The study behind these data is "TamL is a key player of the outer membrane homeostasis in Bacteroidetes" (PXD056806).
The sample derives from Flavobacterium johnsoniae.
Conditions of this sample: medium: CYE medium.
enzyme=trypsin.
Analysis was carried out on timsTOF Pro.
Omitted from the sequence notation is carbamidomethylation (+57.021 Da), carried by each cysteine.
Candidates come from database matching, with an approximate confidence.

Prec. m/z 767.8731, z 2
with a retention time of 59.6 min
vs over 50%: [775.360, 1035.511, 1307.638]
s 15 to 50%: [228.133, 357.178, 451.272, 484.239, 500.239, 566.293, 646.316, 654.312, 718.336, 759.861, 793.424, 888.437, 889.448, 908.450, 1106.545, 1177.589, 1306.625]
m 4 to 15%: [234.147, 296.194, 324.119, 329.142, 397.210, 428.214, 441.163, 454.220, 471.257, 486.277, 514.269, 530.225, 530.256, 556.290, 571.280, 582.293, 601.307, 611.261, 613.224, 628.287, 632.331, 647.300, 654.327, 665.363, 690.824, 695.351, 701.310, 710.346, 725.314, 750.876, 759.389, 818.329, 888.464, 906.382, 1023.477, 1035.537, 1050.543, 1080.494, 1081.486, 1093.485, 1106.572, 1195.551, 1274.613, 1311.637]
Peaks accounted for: 775.360 [y7]; 1035.511 [y9]; 1307.638 [y12 M+1]; 1106.545 [y10]; 1177.589 [y11]; 1306.625 [y12]; 484.239 [y4]; 646.316 [b6]; 889.448 [y8 M+1]; 718.336 [y6]; 357.178 [b3]; 228.133 [b2]; 888.437 [y8]; 428.214 [b4]; 329.142 [internal QEA]; 759.389 [b7]; 647.300 [y5]; 234.147 [y2]; 397.210 [y3]; 701.310 [y6-NH3]
Interpretation: VQEAAFLGAYSYSK picked at isotope +1
Conf.: good, 90%
Next best: none in contention
PTMs: none; Bonds covered: 11 of 13; Neutral mass: 1533.732 Da (M+1 peak); Residues whose order the peaks leave open: V1-Q2, S13-K14